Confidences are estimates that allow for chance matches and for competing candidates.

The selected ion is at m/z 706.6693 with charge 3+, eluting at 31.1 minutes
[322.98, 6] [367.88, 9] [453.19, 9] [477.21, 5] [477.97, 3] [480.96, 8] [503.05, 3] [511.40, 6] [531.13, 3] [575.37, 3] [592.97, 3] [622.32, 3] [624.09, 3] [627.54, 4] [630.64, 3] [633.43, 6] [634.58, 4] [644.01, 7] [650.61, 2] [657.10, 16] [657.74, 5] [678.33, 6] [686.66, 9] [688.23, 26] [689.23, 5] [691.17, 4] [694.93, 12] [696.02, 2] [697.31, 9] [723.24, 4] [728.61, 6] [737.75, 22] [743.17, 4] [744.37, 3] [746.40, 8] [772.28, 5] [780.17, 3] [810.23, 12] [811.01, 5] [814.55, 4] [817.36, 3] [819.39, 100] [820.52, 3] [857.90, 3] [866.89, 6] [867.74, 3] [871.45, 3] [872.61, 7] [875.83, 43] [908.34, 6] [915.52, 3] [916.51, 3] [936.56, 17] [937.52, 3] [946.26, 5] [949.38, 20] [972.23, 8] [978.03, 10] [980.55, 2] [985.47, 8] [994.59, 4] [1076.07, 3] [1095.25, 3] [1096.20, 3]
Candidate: YGFIYVDRDNEGNGTLER, probability 0.99
Theoretical neutral mass: 2116.9814 Da
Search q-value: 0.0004
Source protein: 6-phospho-beta-glucosidase (C8U37_1176, A0A2T5IF00)
Observed mass: 2116.986 Da
Order not fixed by the main ion series: R8-E11, G12-N13, G14-R18
Peak labels:
mz,ion
367.88,b(3)
453.19,y(12)-18^3+ or a(4)
480.96,b(4)
630.64,y(11)^2+
644.01,b(5)
686.66,b(11)^2+
688.23,y(12)^2+
737.75,y(13)^2+
743.17,b(6)
772.28,b(13)^2+
810.23,y(14)-18^2+
819.39,y(14)^2+
875.83,y(15)^2+
949.38,y(16)^2+
978.03,y(17)^2+

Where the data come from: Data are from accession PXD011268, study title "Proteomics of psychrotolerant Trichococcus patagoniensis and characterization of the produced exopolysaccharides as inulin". Sample from Trichococcus patagoniensis. Digestion: trypsin. Mass spectrometer LTQ Orbitrap, fragmentation CID. Fragments were measured at unit resolution, so match them within 0.5 m/z.